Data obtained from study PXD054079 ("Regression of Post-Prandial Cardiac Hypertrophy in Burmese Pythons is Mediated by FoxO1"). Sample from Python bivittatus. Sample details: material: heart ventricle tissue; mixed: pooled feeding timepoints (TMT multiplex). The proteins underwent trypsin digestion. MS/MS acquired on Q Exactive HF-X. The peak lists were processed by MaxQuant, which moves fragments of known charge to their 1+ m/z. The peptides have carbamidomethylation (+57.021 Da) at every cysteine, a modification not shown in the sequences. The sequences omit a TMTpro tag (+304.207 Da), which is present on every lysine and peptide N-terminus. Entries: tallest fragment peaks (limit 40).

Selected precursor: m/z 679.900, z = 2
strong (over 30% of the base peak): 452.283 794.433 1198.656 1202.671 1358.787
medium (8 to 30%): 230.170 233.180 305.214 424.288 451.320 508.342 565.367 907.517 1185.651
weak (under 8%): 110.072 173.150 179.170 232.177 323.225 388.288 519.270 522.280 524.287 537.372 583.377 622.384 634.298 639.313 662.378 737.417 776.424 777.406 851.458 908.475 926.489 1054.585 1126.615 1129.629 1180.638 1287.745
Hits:
1. FIN[Deamidated]GNGK - 75%
Observed mass: 1357.785 Da
Matched peaks:
mz,ion
1358.787,prec
452.283,b1
794.433,y5
565.367,b2
305.214,tag ion
424.288,a1
907.517,y6
508.342,y2
451.320,y1
622.384,y3
777.406,y5-NH3
851.458,b5
537.372,a2
737.417,b4
908.475,b6
662.378,b3-H2O